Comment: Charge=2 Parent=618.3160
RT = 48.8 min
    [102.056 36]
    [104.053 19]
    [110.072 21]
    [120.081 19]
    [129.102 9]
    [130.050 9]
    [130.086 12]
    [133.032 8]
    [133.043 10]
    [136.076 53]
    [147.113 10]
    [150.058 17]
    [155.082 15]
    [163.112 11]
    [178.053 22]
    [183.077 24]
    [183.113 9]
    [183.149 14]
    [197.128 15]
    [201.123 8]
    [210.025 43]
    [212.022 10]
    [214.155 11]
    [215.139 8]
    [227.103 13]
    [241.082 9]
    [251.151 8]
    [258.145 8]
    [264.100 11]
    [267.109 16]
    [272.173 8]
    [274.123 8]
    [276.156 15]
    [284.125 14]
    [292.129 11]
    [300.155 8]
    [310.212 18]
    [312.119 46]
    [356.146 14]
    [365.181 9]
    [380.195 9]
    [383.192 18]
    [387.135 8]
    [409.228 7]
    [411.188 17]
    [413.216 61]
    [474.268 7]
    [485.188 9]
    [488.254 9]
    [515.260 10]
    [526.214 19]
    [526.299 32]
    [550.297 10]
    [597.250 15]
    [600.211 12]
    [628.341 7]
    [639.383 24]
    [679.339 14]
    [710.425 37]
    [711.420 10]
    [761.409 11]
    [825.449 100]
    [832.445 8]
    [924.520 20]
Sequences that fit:
#1 (-17.03)-QAEVDALLHEK, 99%
Modifications: cyclisation to pyroglutamate on the N-terminus
Share of listed intensity explained: 54%
Bonds covered: 9 of 10
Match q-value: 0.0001
Order taken from the database: Q1-A2
What each peak is: y7 825.449 | y3 413.216 | b3 312.119 | y6 710.425 | immonium E 102.056 | y4 526.299 | y5 639.383 | b2 183.077 | immonium H 110.072 | y8 924.520 | b5 526.214 | a4 383.192 | b4 411.188 | int(HE) 267.109 | b6 597.250 | a2 155.082 | y2 276.156 | a3 284.125 | y1-NH3 130.086 | y1 147.113 | int(LHE) 380.195 | y1-H2O 129.102 | int(LH) 251.151 | y2-H2O 258.145 | int(AEV) 300.155

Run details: The protein sample was treated with trypsin for digestion. Fragmentation by HCD; spectra measured on Q Exactive.